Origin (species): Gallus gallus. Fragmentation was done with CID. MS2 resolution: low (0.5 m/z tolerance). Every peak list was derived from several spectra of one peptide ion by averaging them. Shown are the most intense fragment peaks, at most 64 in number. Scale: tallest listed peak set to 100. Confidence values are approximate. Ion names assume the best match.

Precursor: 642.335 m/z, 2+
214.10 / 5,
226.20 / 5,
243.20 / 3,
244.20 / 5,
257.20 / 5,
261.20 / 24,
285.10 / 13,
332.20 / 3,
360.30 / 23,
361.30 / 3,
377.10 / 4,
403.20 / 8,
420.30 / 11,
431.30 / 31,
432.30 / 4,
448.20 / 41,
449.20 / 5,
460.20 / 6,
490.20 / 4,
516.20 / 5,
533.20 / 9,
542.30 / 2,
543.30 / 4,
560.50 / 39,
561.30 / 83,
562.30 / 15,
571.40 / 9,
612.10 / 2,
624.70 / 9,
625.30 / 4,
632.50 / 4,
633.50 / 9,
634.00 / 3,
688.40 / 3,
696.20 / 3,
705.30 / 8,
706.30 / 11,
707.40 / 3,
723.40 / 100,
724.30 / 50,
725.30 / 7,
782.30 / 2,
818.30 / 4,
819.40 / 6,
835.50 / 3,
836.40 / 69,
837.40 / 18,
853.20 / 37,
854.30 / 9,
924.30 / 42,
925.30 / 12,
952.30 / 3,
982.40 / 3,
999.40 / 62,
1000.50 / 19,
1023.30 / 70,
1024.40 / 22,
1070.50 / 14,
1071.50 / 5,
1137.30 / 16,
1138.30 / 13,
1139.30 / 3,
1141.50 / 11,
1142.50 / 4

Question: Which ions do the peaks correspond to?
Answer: 261.20 y2 +NK | 360.30 y3 +V | 431.30 y4 +A | 560.50 y5 +E | 723.40 y6 +Y | 836.40 y7 +I | 999.40 y8 +Y | 1070.50 y9 +A | 1141.50 y10 +A | 571.40 y10^2 | 214.10 b3 +AAA | 285.10 b4 +A | 448.20 b5 +Y | 561.30 b6 +I | 853.20 b8 +YE | 924.30 b9 +A | 1023.30 b10 +V | 1137.30 b11 +N | 243.20 y2-18 | 244.20 y2-17 | 542.30 y5-18 | 705.30 y6-18 | 818.30 y7-18 | 819.40 y7-17 | 982.40 y8-17 | 835.50 b8-18 | 257.20 a4 | 420.30 a5 | 533.20 a6 | 706.30 b7-18 or y6-17 | 633.50 precursor-18^2 | 361.30 y3 iso1 | 432.30 y4 iso1 | 449.20 b5 iso1 | 562.30 b6 iso1 | 837.40 y7 iso1 | 854.30 b8 iso1 | 925.30 b9 iso1 | 1000.50 y8 iso1 | 1024.40 b10 iso1 | 1071.50 y9 iso1 | 1138.30 b11 iso1 | 1142.50 y10 iso1

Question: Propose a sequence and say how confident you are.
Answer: AAAAYIYEAVNK
Chance of being right: 99%

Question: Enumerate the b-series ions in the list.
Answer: b3, b4, b5, b6, b8, b9, b10 and b11.

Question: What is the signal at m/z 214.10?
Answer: It is b3 at m/z 214.10: the first 3 residues (AAA), charge 1+.